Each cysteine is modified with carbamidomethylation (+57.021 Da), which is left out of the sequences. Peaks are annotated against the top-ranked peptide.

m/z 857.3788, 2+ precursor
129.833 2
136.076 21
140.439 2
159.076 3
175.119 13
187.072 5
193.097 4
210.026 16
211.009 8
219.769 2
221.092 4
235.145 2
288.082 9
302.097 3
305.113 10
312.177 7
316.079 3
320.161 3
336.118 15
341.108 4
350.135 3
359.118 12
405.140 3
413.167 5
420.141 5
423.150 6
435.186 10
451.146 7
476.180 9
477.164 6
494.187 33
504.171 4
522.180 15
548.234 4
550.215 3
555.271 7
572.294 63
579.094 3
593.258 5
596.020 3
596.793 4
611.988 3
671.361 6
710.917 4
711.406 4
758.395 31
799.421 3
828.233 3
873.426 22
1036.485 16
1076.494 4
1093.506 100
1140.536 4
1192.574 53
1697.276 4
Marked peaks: 175.119 -> y1 +R, 312.177 -> y2 +H, 572.294 -> y4 +PY, 671.361 -> y5 +V, 758.395 -> y6 +S, 873.426 -> y7 +D, 1036.485 -> y8 +Y, 1093.506 -> y9 +G, 1192.574 -> y10 +V, 596.793 -> y10++, 187.072 -> b2 +AD, 302.097 -> b3 +D, 359.118 -> b4 +G, 522.180 -> b5 +Y, 555.271 -> y4-NH3, 341.108 -> b4-H2O, 504.171 -> b5-H2O, 159.076 -> a2, 494.187 -> a5, 193.097 -> int(GY-CO), 221.092 -> int(GY), 288.082 -> int(DDG), 320.161 -> int(GYV), 336.118 -> int(DGY), 423.150 -> int(GYDS), 435.186 -> int(DGYV), 451.146 -> int(DDGY), 136.076 -> immonium Y
Best hit: ADDGYVGYDSVPYHR
Chance of being right: 0.99
Modified residues: none; Calculated monoisotopic mass: 1712.7431 Da; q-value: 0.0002; Neutral mass: 1712.743 Da

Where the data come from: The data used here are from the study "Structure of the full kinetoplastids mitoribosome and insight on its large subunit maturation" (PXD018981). The study covers Leishmania tarentolae and Trypanosoma cruzi cruzi. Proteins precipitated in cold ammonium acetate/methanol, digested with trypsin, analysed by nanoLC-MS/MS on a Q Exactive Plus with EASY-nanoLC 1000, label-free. Digestion: trypsin.